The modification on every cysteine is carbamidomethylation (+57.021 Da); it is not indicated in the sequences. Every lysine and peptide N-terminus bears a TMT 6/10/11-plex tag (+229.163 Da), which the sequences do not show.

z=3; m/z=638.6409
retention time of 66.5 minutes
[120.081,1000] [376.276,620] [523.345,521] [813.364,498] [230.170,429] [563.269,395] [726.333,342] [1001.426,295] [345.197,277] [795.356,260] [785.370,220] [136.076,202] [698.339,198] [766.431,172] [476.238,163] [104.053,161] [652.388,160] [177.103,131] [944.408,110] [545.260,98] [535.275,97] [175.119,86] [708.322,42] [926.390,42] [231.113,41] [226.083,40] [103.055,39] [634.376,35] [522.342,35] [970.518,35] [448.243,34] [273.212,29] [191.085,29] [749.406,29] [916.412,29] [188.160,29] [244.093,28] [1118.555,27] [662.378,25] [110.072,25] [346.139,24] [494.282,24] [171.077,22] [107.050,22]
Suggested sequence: DMSYSMGFNEFK
Probability: 99%
Lower-ranked matches: nothing close
Modified residues: only the fixed ones
Chemical formula: C80[13C]8H130N16[15N]2O25S2
Matched intensity: 92%
Backbone bonds with an ion: 11 of 11
Taxon: Danio rerio
Measured neutral mass: 1912.901 Da
Interpreted peaks: {"y1": 376.28, "y2": 523.35, "y3": 652.39, "y4": 766.43, "y6": 970.52, "y11++": 785.37, "b1": 345.20, "b2": 476.24, "b3": 563.27, "b4": 726.33, "b5": 813.36, "b6": 944.41, "b7": 1001.43, "y3-H2O": 634.38, "y4-NH3": 749.41, "b3-H2O": 545.26, "b4-H2O": 708.32, "b5-H2O": 795.36, "b6-H2O": 926.39, "a2": 448.24, "a3": 535.28, "a4": 698.34, "a6": 916.41, "internal NE-H2O": 226.08, "internal NE": 244.09, "immonium M": 104.05, "immonium F": 120.08, "immonium Y": 136.08, "intact tag": 230.17}

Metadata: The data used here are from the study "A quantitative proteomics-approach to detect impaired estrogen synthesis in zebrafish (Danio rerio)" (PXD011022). Material from Danio rerio was analysed. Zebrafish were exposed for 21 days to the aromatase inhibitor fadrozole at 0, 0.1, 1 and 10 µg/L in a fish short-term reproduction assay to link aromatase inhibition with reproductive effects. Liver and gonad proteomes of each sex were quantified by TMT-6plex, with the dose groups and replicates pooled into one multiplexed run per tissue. Conditions of this sample: material: testis; time: 21 days exposure. The peptides come from proteins digested with trypsin. Instrument | Q Exactive.